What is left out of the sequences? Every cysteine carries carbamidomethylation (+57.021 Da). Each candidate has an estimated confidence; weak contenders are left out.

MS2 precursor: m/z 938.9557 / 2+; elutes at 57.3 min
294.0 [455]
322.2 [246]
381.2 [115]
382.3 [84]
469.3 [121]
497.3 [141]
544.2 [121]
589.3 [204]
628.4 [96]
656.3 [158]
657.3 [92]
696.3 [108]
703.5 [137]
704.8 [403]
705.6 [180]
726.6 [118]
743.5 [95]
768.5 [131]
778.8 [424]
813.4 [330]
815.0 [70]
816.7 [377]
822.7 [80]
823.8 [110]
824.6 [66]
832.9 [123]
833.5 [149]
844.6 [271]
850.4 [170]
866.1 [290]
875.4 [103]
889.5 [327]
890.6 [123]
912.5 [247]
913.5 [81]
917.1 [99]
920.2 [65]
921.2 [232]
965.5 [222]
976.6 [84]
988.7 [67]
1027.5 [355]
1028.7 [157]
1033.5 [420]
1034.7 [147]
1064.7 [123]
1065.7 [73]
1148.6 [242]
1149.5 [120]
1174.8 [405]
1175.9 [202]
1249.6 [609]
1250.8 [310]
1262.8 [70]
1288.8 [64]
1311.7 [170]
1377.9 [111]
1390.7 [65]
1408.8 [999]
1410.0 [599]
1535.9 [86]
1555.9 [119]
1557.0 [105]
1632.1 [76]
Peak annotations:
y5 703.5
y6 +F 850.4
y8 +DV 1064.7
b4 544.2
b6 +LR 813.4
b8 +DV 1027.5
b9 +F 1174.8
y6-17 833.5
y8 M+1 1065.7
b9 M+1 1175.9
Interpretation: [Acetyl]-MDRVLRDVFDYSYR (prob. 85%); else something unlisted (prob. 15%)
Mods: acetylation on the N-terminus | Elemental formula: C83H125N23O25S | Matched intensity: 16% | Cleavages seen: 4 of 13 | Protein match: Sorting nexin-25 (Snx25, Q3ZT31) | Position in protein: 1-14 | Organism: Mus musculus | Measured neutral mass: 1875.897 Da | Stretches of unproven order: M1-V4, L5-R6, D7-V8, D10-R14

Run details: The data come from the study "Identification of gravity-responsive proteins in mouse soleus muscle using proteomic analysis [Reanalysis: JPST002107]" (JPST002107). The sample was obtained from Mus musculus. Proteolytic enzyme: trypsin. Acquired on LTQ Orbitrap Elite with CID. Expect fragment mass errors of up to 0.5 m/z.